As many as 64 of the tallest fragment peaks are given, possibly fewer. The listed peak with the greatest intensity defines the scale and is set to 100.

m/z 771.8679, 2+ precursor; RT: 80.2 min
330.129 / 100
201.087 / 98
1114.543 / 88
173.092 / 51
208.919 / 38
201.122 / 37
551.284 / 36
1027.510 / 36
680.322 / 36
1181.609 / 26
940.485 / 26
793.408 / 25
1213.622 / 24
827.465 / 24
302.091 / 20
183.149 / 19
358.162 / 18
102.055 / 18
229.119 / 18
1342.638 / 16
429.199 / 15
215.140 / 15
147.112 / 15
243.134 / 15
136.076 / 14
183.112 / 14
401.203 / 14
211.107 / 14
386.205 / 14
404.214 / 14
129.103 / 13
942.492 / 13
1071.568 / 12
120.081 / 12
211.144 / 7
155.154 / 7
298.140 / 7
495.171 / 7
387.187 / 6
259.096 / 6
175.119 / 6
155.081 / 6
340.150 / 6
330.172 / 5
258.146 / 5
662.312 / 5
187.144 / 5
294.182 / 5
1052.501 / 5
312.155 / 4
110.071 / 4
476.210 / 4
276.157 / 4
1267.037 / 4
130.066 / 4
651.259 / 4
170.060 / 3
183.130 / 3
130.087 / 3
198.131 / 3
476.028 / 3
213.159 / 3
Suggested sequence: AEEVSSFIEFQEK
Match probability: 0.99
Molecular formula: C69H103N15O25; Theoretical neutral mass: 1541.7250 Da; Error: -2.4 ppm; Matched intensity: 74%; Observed mass: 1541.721 Da
Peak assignments: 147.112 (y1), 276.157 (y2), 404.214 (y3), 551.284 (y4), 680.322 (y5), 793.408 (y6), 940.485 (y7), 1027.510 (y8), 1114.543 (y9), 1213.622 (y10), 1342.638 (y11), 201.087 (b2), 330.129 (b3), 429.199 (b4), 129.103 (y1-H2O), 130.087 (y1-NH3), 258.146 (y2-H2O), 386.205 (y3-H2O), 387.187 (y3-NH3), 662.312 (y5-H2O), 173.092 (a2), 401.203 (a4), 201.122 (int EV-CO), 211.107 (int EV-H2O), 215.140 (int IE-CO), 229.119 (int EV), 243.134 (int IE), 340.150 (int EEV-H2O), 358.162 (int EEV), 102.055 (imm(E)), 120.081 (imm(F))

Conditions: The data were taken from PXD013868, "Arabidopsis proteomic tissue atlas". This one is from Arabidopsis thaliana. Sample conditions: strain: Columbia-0; genotype: wild type. enzyme=trypsin. MS instrument: Q Exactive HF | fragmentation: HCD.